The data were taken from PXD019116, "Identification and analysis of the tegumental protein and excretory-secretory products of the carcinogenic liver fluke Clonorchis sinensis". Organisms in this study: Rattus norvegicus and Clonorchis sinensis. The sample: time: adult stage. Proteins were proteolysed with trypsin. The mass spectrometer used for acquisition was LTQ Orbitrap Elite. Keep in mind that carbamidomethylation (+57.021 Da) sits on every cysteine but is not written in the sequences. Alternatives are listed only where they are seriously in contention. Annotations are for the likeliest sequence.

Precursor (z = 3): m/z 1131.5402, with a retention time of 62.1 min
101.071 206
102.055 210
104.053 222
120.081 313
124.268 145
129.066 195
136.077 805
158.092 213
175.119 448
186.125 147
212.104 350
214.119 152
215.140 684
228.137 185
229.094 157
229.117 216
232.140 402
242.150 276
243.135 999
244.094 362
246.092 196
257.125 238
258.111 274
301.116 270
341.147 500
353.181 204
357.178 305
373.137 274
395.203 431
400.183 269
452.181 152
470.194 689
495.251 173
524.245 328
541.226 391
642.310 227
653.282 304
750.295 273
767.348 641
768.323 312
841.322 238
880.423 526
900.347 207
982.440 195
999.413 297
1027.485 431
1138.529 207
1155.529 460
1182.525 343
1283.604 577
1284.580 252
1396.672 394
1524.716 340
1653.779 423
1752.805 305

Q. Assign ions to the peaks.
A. 175.12 y1 +R; 232.14 y2 +G; 395.20 y3 +Y; 524.25 y4 +E; 653.28 y5 +E; 880.42 y7 +LN; 1027.49 y8 +F; 1155.53 y9 +Q; 1283.60 y10 +Q; 1396.67 y11 +L; 1524.72 y12 +Q; 1653.78 y13 +E; 243.14 b2 +EL; 642.31 b7; 982.44 b10 +PNE; 1182.53 b12 +EA; 158.09 y1-NH3; 750.30 y6-NH3; 1138.53 y9-NH3; 495.25 b6-H2O; 102.06 a1; 215.14 a2; 186.13 internal NV-CO; 212.10 internal PN; 214.12 internal NV; 229.09 internal NN; 229.12 internal VE; 242.15 internal QL; 244.09 internal NE; 246.09 internal MN; 257.13 internal QQ; 301.12 internal GGGE; 341.15 internal EPN; 357.18 internal VEQ; 373.14 internal NEE; 541.23 internal PNEEA; 101.07 immonium Q; 104.05 immonium M; 120.08 immonium F; 136.08 immonium Y

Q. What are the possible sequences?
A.
1. ELVGGGEPNEEAMNNVVEQLQQFLNEEYGR - 0.99

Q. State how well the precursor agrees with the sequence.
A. The deviation from the calculated m/z of 1131.5282 is +10.6 ppm.

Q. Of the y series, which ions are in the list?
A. y1, y2, y3, y4, y5, y7, y8, y9, y10, y11, y12 and y13.

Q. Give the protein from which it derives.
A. Tegument antigen (CSKR_100328, A0A8T1MJ17, Clonorchis sinensis), residues 125 to 154.